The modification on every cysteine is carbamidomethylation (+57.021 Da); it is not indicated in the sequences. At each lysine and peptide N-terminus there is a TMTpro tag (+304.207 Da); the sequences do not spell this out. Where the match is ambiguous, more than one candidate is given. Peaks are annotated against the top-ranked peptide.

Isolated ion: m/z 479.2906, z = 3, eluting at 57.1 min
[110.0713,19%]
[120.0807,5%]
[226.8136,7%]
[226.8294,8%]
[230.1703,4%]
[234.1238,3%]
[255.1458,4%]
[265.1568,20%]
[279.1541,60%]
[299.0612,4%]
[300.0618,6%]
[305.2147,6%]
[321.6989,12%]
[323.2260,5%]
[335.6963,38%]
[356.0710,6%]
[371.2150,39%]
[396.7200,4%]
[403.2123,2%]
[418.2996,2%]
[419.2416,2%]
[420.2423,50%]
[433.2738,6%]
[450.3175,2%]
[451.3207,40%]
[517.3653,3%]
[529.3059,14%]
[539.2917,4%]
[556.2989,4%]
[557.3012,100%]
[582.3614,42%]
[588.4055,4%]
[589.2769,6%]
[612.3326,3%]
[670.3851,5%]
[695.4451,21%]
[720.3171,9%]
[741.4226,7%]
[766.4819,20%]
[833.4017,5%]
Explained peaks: y1+ +K = 451.3207 | y2+ +M = 582.3614 | y3+ +L = 695.4451 | y4+ +A = 766.4819 | b1+ +D = 420.2423 | b2+ +H = 557.3012 | b2++ = 279.1541 | b3+ +L = 670.3851 | b3++ = 335.6963 | b4+ +A = 741.4226 | b4++ = 371.2150 | b2-H2O+ = 539.2917 | a2+ = 529.3059 | H immonium = 110.0713 | intact tag = 305.2147
Peptide call: DHLALMK
Estimated probability: 0.99
PTMs: only the fixed ones | Chemical formula: C52[13C]14H112N12[15N]4O16S | Calculated mass: 1434.8514 Da | Mass error: -1.0 ppm | Backbone bonds with an ion: 6 of 6 | Measured neutral mass: 1434.850 Da | Residues whose order the peaks leave open: none

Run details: Cleavage enzyme: trypsin. Measured on Orbitrap Fusion Lumos.